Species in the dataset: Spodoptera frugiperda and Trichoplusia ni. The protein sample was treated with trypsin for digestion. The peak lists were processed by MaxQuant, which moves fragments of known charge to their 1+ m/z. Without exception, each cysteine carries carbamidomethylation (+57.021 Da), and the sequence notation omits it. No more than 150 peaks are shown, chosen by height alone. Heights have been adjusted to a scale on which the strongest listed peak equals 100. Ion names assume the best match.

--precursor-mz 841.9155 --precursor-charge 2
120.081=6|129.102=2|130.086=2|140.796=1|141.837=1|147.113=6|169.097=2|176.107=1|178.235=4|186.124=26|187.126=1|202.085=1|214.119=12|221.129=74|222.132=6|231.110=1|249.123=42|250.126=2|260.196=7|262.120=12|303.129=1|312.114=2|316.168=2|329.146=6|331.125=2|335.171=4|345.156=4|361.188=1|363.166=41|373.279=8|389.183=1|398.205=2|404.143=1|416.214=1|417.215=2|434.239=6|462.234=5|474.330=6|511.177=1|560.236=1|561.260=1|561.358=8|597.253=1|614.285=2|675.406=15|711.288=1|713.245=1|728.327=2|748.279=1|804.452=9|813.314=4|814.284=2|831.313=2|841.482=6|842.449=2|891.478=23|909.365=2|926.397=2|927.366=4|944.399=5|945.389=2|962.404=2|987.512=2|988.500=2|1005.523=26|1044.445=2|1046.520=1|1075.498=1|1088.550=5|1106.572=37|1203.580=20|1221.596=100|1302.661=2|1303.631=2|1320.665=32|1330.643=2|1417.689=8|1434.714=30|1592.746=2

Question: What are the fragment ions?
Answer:
147.113: y1 +K
260.196: y2 +I
373.279: y3 +L
474.330: y4 +T
561.358: y5 +S
675.406: y6 +N
804.452: y7 +E
891.478: y8 +S
1005.523: y9 +N
1106.572: y10 +T
1221.596: y11 +D
1320.665: y12 +V
1434.714: y13 +N
249.123: b2 +TF
363.166: b3 +N
462.234: b4 +V
129.102: y1-H2O
130.086: y1-NH3
987.512: y9-H2O
988.500: y9-NH3
1088.550: y10-H2O
1203.580: y11-H2O
1302.661: y12-H2O
1303.631: y12-NH3
1417.689: y13-NH3
231.110: b2-H2O
345.156: b3-H2O
560.236: b5-NH3
221.129: a2
335.171: a3
434.239: a4
186.124: NV-CO internal
214.119: NV internal
262.120: FN internal
303.129: TNS internal
329.146: NVD internal
331.125: DTN internal
361.188: FNV internal
416.214: NSTL internal
120.081: immonium F
187.126: NV-CO internal+i
222.132: a2+i
250.126: b2+i

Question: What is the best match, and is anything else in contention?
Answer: TFNVDTNSENSTLIK (confident)

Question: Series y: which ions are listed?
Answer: y1, y2, y3, y4, y5, y6, y7, y8, y9, y10, y11, y12 and y13.

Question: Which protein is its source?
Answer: Uncharacterized protein LOC113499841 isoform X1 (LOC113499841, A0A7E5W6S0, Trichoplusia ni), residues 161 to 175.